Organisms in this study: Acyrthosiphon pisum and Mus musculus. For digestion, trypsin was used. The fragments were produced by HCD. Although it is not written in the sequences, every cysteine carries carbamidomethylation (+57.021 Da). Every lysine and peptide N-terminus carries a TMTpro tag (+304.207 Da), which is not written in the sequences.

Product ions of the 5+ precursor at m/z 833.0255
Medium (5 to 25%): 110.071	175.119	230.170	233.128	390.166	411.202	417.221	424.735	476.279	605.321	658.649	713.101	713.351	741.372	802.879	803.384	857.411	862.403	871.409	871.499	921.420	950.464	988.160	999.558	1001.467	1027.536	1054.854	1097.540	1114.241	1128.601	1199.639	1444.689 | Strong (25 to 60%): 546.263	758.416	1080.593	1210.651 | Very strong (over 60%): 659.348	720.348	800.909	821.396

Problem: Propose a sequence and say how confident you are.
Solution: GNEDTPYEAVHSHPYPCSKALAEQLVLEANGR
Confidence: 0.99

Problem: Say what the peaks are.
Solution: y6 at 659.348, b4 at 720.348, b5 at 821.396, y7 at 758.416, y17^2+ at 1080.593, y5 at 546.263, y19^2+ at 1210.651, y8 at 871.499, y4 at 417.221, y27^3+ at 1114.241, b15^2+ at 1001.467, b13^2+ at 871.409, b3 at 605.321, b5-H2O at 803.384, b24^3+ at 1097.540, b23^3+ at 1054.854, b2 at 476.279, y11 at 1199.639, H immonium at 110.071, y9 at 999.558, b13-H2O^2+ at 862.403, y10 at 1128.601, y1 at 175.119, internal PYE at 390.166, b12^2+ at 802.879, y25^3+ at 1027.536, b21^3+ at 988.160, b20^3+ at 950.464

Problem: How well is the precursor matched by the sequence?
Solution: We calculate m/z 833.0249, so the error is +0.7 ppm.

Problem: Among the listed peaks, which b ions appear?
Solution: b2, b3, b4, b5, b12, b13, b15, b20, b21, b23 and b24.

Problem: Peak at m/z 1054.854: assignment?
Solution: The ion at m/z 1054.854 is b23^3+, corresponding to the first 23 residues (GNEDTPYEAVHSHPYPCSKALAE), charge 3+.